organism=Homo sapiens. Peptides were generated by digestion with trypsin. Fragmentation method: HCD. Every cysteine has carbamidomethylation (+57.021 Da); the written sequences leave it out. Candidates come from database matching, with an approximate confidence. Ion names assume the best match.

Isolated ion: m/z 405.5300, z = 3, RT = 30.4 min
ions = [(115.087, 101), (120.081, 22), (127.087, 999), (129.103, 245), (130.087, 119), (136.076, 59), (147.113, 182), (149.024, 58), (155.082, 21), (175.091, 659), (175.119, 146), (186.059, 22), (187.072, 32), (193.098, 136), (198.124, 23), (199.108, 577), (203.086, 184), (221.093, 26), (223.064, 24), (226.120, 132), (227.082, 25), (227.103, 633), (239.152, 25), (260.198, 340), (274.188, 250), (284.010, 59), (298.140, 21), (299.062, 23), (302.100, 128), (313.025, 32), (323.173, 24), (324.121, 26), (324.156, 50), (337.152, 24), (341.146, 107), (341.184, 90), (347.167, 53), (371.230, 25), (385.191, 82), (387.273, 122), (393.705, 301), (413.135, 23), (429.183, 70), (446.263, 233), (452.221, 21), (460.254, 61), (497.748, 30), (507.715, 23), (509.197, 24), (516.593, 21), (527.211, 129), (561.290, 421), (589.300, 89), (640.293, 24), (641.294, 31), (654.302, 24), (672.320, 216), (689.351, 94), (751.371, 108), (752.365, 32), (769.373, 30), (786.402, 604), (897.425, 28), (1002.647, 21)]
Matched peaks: y1 +K (147.113); y2 +L (260.198); y4 +GE (446.263); y5 +D (561.290); y6 +Q (689.351); y7 +P (786.402); y7++ (393.705); b2 +AM (203.086); b4 +PE (429.183); y1-H2O (129.103); y1-NH3 (130.087); y3-H2O (371.230); y6-NH3 (672.320); y7-NH3 (769.373); y7-NH3++ (385.191); y9-H2O++ (497.748); a2 (175.091); int. GE (187.072); int. PQ-CO (198.124); int. PE-CO (199.108); int. PQ (226.120); int. PE (227.103); int. DGE (302.100); int. PEP (324.156); int. PQD (341.146); int. PQDGE (527.211); int. PQDGEL (640.293)
Peptide call: AMPEPQDGELK
How sure: 0.99
Mods: none | Formula: C51H83N13O19S | Calculated monoisotopic mass: 1213.5649 Da | Protein's organism: Homo sapiens | Precursor neutral mass: 1213.568 Da